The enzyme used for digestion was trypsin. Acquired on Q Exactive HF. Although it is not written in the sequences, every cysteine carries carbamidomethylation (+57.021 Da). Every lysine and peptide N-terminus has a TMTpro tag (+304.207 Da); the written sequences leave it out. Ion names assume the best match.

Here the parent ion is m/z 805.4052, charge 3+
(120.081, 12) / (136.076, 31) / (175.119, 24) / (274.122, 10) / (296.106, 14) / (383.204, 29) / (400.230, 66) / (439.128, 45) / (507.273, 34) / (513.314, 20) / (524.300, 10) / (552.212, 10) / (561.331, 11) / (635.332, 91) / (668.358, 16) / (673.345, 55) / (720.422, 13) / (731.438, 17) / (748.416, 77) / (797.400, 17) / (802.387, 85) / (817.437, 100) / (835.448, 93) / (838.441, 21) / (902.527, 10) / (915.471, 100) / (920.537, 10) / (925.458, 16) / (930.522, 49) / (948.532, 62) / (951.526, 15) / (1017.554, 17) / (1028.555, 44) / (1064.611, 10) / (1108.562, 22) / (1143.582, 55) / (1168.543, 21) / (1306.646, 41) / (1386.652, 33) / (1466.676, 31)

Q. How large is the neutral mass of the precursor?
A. 2413.194 Da. Working: subtract the proton mass 1.00728 from the m/z, then multiply by 3.

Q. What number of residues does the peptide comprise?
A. Its length is 17 residues.

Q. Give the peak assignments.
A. {"y1": 175.119, "y3": 400.230, "y4": 513.314, "y5": 673.345, "y6": 802.387, "y7": 915.471, "y8": 1028.555, "y9": 1143.582, "y10": 1306.646, "y11": 1466.676, "b2": 507.273, "b3": 635.332, "b4": 748.416, "b5": 835.448, "b6": 948.532, "b7": 1108.562, "b9": 1386.652, "y3-NH3": 383.204, "b5-H2O": 817.437, "b6-H2O": 930.522, "a4": 720.422, "a6": 920.537, "int(LC)": 274.122, "int(CYD)": 439.128, "int(LCYD)": 552.212, "immonium Y": 136.076}

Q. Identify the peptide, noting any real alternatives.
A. SDQLSLCYDILECLPQR
Conf.: 99%
Likely also present: YAEEQQDLALLSISTFQR, charge 3, m/z 806.09; its peaks: b3 668.358, b4 797.400, y7 838.441, b5 925.458, y8 951.526, y9 1064.611, b7 1168.543